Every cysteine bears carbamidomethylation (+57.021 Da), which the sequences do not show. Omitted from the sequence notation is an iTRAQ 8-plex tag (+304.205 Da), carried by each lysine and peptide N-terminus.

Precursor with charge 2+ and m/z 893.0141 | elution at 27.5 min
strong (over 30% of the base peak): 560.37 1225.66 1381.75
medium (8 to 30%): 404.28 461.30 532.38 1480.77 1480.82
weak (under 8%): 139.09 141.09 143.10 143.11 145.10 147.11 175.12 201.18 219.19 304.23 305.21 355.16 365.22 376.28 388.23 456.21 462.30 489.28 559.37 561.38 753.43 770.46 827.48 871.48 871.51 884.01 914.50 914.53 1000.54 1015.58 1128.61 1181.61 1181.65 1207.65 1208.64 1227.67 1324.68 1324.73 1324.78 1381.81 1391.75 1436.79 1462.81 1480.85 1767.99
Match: VGVPQETPALTVNR 99%
Modifications: only the fixed ones; Formula: C71[13C]7H133N22[15N]O24; Monoisotopic mass: 1784.0099 Da; Precursor mass error: +2.1 ppm; Explained intensity: 77%; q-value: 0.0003; Protein's organism: Felis catus; Neutral mass: 1784.014 Da; Order taken from the database: P8-L10, V12-N13
Peak labels: 1225.66 is y11 | 1381.75 is y13 | 560.37 is b3 | 461.30 is b2 | 404.28 is b1 | 532.38 is a3 | 770.46 is y7 | 871.51 is y8 | 1324.73 is y12 | 1207.65 is y11-H2O | 1000.54 is y9 | 376.28 is a1 | 1015.58 is b7 | 175.12 is y1 | 489.28 is y4 | 1128.61 is y10 | 884.01 is parent-H2O++ | 753.43 is y7-NH3 | 914.53 is b6 | 388.23 is y3 | 456.21 is internal PQET | 1208.64 is y11-NH3 | 355.16 is internal PQE

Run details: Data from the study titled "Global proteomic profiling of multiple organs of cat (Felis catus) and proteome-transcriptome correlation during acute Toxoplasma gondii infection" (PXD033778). The biological material was derived from Felis catus. Experimental condition: time: 7 days post-infection. Digestion of the proteins employed trypsin. Instrument of acquisition: TripleTOF 5600.